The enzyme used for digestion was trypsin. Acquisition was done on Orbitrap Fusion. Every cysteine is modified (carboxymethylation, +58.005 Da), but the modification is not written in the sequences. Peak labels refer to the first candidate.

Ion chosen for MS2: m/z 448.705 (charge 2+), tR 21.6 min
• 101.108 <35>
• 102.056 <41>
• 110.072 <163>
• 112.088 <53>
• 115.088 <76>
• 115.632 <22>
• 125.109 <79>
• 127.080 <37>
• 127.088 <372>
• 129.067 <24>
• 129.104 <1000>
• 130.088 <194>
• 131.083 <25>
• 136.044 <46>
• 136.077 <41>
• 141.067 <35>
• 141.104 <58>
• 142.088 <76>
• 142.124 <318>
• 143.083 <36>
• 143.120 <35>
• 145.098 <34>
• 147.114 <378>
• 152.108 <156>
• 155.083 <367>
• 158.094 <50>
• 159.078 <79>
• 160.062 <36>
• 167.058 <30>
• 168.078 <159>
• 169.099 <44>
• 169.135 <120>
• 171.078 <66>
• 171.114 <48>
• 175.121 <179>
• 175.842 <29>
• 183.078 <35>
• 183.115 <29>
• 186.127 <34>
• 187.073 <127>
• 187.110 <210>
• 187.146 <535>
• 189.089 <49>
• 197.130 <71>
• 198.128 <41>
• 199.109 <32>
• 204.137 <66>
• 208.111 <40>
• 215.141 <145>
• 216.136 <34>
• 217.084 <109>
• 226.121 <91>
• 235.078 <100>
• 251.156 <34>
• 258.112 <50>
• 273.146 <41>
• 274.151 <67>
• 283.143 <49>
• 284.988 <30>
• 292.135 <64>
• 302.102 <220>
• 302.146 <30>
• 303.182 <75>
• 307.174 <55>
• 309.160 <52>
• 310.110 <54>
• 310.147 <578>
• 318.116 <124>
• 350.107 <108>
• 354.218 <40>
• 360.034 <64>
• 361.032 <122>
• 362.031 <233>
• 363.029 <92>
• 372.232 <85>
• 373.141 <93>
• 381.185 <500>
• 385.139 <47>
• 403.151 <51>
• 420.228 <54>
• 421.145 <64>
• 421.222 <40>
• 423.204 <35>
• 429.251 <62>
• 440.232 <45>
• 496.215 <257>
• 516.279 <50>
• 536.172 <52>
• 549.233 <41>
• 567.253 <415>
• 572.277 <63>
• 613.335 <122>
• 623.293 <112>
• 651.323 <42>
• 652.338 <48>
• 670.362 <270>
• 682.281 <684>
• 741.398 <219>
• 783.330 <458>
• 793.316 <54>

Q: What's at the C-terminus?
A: K, that is, lysine.

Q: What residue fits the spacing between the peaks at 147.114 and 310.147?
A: The peaks are 163.033 apart, matching methionine (M) with dioxidation with residue mass 163.030.

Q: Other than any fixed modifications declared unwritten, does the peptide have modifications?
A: Yes, namely dioxidation on M7.

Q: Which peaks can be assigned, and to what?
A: 147.114 (y1) | 310.147 (y2) | 381.185 (y3) | 496.215 (y4) | 567.253 (y5) | 682.281 (y6) | 783.330 (y7) | 215.141 (b2) | 129.104 (y1-H2O) | 130.088 (y1-NH3) | 292.135 (y2-H2O) | 197.130 (b2-H2O) | 187.146 (a2) | 258.112 (internal ADA) | 302.102 (internal DAD) | 350.107 (internal DAM[Dioxidation]) | 373.141 (internal DADA) | 403.151 (internal TDAD) | 421.145 (internal ADAM[Dioxidation]) | 101.108 (immonium K)

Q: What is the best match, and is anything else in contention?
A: LTDADAM[Dioxidation]K (good)

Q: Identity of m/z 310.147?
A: m/z 310.147 is due to y2, that is, the last 2 residues (MK), charge 1+.